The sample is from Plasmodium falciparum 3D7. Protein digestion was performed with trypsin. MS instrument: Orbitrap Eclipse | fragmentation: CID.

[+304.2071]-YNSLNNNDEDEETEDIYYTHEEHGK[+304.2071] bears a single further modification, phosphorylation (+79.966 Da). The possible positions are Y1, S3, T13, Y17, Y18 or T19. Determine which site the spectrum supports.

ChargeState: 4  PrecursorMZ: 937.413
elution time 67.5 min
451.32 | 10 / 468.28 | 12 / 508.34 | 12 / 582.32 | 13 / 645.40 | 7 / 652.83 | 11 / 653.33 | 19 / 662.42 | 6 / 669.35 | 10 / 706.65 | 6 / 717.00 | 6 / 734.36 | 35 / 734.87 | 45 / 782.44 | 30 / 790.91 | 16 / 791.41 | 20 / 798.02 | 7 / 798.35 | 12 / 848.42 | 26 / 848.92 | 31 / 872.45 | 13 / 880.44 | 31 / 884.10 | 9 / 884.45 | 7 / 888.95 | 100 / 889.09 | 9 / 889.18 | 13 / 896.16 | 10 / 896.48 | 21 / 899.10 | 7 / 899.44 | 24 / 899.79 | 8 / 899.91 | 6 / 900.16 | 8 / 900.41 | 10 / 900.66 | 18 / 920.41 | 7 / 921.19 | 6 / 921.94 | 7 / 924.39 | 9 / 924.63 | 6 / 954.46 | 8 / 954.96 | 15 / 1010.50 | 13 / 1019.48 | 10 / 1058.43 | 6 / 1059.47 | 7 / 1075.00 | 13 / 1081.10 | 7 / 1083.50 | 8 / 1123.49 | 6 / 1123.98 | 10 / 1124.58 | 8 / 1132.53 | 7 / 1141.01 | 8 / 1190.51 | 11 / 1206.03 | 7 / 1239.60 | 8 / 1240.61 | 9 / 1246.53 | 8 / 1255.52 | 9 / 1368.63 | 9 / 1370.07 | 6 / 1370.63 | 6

With the modification at T13, the peptide reads [+304.2071]-YNSLNNNDEDEET[+79.9663]EDIYYTHEEHGK[+304.2071]. Fits T13, not Y17: y(9)++ at 734.36, y(10)++ at 790.91 and y(11)++ at 848.42. The ion evidence from y(9)++ at 734.36, y(10)++ at 790.91 and y(11)++ at 848.42 matches a modified T13 and not a modification on Y18. T13 fits y(9)++ at 734.36, y(10)++ at 790.91 and y(11)++ at 848.42; the alternative, T19, fails to.

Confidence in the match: very high
What each peak is: 451.32 y(1) +K[+304.2071]; 508.34 y(2) +G; 645.40 y(3) +H; 652.83 y(8)++; 734.36 y(9)++ +Y; 790.91 y(10)++ +I; 848.42 y(11)++ +D; 468.28 b(1) +[+304.2071]-Y; 582.32 b(2) +N; 669.35 b(3) +S; 782.44 b(4) +L; 896.48 b(5) +N; 1239.60 b(8) +NND; 1368.63 b(9) +E; 954.46 y(13)-H3PO4++; 1083.50 y(15)-H3PO4++; 1123.49 y(15)-H2O++; 1123.98 y(15)-NH3++; 1141.01 y(16)-H3PO4++; 734.87 y(9)++ isotope; 791.41 y(10)++ isotope; 848.92 y(11)++ isotope; 954.96 y(13)-H3PO4++ isotope; 1240.61 b(8) isotope